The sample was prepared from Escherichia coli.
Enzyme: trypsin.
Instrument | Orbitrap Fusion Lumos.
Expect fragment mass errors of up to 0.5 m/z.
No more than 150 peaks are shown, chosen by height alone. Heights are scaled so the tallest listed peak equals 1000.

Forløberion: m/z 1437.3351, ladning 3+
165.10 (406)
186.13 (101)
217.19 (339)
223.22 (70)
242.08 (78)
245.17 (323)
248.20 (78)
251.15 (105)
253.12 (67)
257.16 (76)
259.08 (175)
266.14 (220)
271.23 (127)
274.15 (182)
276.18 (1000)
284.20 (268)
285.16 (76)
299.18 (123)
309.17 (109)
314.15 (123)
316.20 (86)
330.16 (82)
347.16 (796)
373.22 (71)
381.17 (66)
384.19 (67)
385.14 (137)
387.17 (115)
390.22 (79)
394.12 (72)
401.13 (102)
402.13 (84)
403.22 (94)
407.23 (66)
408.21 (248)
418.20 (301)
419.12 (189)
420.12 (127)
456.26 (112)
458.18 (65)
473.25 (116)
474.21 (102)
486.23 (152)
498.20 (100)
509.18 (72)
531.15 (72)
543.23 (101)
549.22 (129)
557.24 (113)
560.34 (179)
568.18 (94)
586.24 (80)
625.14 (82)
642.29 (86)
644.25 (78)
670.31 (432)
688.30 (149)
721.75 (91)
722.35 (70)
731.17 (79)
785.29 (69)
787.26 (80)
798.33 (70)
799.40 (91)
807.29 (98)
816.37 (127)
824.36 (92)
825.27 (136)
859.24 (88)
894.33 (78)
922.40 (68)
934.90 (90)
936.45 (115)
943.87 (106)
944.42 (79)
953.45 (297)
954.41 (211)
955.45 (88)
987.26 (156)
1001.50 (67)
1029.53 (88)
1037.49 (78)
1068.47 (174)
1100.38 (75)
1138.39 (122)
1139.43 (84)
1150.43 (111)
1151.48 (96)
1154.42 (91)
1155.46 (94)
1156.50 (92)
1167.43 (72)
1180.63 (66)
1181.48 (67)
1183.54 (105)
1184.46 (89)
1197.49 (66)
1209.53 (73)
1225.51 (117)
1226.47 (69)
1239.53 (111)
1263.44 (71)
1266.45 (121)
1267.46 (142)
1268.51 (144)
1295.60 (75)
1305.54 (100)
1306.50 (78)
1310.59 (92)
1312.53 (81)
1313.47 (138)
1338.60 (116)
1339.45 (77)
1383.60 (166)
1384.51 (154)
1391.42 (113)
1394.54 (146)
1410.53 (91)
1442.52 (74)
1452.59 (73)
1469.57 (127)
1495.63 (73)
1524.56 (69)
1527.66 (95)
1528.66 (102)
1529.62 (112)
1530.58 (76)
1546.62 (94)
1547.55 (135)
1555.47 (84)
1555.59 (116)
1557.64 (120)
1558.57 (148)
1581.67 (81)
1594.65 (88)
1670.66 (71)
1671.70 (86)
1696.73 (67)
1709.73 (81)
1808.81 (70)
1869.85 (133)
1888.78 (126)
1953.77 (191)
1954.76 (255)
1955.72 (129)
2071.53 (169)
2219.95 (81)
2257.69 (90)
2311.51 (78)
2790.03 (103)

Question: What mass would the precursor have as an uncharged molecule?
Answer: 4308.983 Da, the result of (m/z minus 1.00728) times 3.

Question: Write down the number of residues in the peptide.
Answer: Its length is 37 residues.

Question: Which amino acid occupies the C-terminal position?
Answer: Residue: lysine (K).

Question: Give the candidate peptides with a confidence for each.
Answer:
- FQAAMLAADDDRHITTEIANATPFYYAEDDHQQYLHK (prob. 0.99)

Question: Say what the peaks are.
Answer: b3-H2O(2+) at 165.10, a2 at 248.20, b2-NH3 at 259.08, y2-H2O at 266.14, b2 at 276.18, y2 at 284.20, b3-NH3 at 330.16, b3 at 347.16, a4 at 390.22, b4-NH3 at 401.13, b4 at 418.20, b5-H2O at 531.15, y4-NH3 at 543.23, b5 at 549.22, y4 at 560.34, y5-H2O at 670.31, y5 at 688.30, b13(2+) at 721.75, y6-H2O at 798.33, y6-NH3 at 799.40, y6 at 816.37, y7-NH3 at 936.45, b17(2+) at 943.87, y7 at 953.45, y7 M+1 at 954.41, y8 at 1068.47, y9 at 1183.54, y9 M+1 at 1184.46, y10-NH3 at 1295.60, b12 at 1305.54, b12 M+1 at 1306.50, y10 at 1312.53, y11 at 1383.60, y11 M+1 at 1384.51, b13 at 1442.52, y12-H2O at 1528.66, y12-NH3 at 1529.62, y12-NH3 M+1 at 1530.58, y12 at 1546.62, y26(2+) at 1581.67, y28(2+) at 1696.73, y13 at 1709.73, b17-NH3 at 1869.85, y15 at 1953.77, y15 M+1 at 1954.76